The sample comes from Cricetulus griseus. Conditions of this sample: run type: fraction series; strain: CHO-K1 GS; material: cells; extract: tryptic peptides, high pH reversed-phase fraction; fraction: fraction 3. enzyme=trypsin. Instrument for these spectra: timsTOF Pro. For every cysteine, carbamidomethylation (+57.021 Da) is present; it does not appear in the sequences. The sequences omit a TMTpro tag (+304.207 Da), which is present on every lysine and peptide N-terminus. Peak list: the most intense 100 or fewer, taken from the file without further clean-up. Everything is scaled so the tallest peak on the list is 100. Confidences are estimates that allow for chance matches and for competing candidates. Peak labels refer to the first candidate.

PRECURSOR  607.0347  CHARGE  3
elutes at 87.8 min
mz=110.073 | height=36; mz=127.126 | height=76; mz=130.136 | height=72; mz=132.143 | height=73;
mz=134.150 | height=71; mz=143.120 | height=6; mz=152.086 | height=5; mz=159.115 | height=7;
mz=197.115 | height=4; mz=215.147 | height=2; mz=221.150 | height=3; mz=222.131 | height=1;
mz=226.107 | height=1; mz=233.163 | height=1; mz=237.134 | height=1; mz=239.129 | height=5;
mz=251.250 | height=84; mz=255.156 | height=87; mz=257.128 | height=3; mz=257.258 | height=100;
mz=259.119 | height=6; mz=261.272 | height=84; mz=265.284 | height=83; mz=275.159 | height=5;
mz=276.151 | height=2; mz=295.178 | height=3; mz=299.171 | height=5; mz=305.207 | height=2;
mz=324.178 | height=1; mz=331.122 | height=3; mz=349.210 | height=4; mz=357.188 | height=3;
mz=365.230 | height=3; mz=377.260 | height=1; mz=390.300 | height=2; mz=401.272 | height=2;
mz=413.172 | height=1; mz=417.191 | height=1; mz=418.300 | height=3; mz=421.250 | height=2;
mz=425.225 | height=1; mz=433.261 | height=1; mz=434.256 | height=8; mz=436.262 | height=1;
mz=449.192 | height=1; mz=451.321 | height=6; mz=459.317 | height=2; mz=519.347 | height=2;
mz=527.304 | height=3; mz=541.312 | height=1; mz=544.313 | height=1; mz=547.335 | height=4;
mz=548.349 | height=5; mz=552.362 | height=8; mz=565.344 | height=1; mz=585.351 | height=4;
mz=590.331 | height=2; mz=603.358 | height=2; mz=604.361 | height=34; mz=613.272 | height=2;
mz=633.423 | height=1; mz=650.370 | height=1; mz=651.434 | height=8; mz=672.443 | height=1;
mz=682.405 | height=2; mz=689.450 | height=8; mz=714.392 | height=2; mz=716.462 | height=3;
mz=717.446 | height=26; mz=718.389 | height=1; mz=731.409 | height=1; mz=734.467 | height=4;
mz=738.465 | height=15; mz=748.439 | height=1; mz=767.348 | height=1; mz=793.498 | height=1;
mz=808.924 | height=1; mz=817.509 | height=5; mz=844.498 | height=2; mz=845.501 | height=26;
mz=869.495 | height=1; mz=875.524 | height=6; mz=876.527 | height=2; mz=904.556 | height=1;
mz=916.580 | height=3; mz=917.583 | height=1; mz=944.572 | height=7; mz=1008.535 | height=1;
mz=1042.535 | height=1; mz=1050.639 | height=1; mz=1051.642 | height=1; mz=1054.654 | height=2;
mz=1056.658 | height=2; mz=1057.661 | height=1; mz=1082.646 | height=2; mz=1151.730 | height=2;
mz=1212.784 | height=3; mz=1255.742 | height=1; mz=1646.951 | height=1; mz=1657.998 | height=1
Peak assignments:
immonium H	110.073
reporter	127.126
reporter	130.136
reporter	132.143
reporter	134.150
internal-GIQ	299.171
b1	434.256
y1	451.321
a2	519.347
b7^2	541.312
b2	547.335
y2	552.362
b3	604.361
y3-H2O	633.423
y3	651.434
a4	689.450
b4	717.446
y4	738.465
a5	817.509
b5	845.501
y5	875.524
y5 13C	876.527
a6	916.580
a6 13C	917.583
b6	944.572
y9-NH3	1255.742
ID: ELGIQVHSVTK - confident
Formula: C69[13C]14H141N17[15N]4O23
Calculated monoisotopic mass: 1818.0860 Da
Error: -2.1 ppm
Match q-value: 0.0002
Protein's organism: Cricetulus griseus
Precursor neutral mass: 1818.082 Da